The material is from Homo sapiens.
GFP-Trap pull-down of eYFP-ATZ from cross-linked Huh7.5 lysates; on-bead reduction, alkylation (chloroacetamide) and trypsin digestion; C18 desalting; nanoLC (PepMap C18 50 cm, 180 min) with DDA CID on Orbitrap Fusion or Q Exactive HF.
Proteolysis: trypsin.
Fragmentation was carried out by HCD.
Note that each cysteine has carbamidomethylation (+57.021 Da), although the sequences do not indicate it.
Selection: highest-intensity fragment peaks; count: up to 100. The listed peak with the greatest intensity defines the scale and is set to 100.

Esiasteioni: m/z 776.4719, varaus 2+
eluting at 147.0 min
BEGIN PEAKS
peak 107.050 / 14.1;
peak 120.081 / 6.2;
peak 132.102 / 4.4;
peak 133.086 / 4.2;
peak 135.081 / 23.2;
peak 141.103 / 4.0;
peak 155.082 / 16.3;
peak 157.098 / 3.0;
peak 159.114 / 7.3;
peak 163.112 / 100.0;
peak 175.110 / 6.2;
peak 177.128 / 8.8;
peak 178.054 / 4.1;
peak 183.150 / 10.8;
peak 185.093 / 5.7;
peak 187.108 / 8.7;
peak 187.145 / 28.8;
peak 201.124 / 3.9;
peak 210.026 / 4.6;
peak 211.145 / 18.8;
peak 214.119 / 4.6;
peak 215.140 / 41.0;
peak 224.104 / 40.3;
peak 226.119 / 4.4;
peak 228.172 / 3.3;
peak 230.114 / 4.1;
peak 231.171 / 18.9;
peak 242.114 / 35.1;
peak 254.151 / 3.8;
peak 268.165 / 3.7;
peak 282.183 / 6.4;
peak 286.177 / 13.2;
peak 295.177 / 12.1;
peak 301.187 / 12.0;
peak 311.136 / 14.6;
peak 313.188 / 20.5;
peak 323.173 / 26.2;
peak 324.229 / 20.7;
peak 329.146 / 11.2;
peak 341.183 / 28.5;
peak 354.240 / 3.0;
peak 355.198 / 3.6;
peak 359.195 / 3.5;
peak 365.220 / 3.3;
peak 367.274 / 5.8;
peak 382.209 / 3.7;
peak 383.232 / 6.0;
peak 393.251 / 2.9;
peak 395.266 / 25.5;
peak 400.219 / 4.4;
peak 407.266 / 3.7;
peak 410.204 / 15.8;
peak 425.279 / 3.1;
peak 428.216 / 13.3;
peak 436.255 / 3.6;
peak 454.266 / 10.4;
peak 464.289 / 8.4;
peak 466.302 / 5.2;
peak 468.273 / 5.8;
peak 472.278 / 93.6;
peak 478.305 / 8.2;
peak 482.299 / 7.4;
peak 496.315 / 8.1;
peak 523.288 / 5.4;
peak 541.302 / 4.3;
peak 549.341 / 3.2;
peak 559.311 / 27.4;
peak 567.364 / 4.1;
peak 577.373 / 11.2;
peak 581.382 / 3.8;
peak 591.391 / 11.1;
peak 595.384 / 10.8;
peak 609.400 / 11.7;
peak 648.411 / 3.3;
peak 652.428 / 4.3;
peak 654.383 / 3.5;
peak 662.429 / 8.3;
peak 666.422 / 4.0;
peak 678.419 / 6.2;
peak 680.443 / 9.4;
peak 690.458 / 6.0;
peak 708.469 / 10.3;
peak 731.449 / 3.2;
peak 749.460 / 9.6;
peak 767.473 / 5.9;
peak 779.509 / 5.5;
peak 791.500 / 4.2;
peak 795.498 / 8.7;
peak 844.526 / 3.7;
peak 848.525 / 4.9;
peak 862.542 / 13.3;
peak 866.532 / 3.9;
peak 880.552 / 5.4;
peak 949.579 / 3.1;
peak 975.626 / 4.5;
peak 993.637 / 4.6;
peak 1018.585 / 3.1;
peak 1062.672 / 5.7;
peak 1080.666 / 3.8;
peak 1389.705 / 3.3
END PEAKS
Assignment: TLAPLLASLLSPGSVL
Posterior probability: 99%
Modified residues: none | Formula: C72H126N16O21 | Theoretical neutral mass: 1550.9283 Da | Precursor mass error: +0.6 ppm | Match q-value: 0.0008 | Taxon: Homo sapiens | Observed mass: 1550.929 Da | Termini: one end was not made by the enzyme
Fragment assignments:
132.102 → y1
187.145 → a2
215.140 → b2
224.104 → int SPG-18
231.171 → y2
242.114 → int SPG
268.165 → b3-18
282.183 → int LAP
286.177 → b3
324.229 → int PLL
329.146 → int SPGS
341.183 → int PGSV
355.198 → int LSPG
365.220 → b4-18
383.232 → b4
395.266 → int LAPL
454.266 → y5-18
472.278 → y5
478.305 → b5-18
482.299 → int PLLAS
496.315 → b5
541.302 → y6-18
559.311 → y6
591.391 → b6-18
595.384 → int PLLASL
609.400 → b6
654.383 → y7-18
662.429 → b7-18
680.443 → b7
749.460 → b8-18
767.473 → b8
862.542 → b9-18
880.552 → b9
975.626 → b10-18
993.637 → b10
1080.666 → b11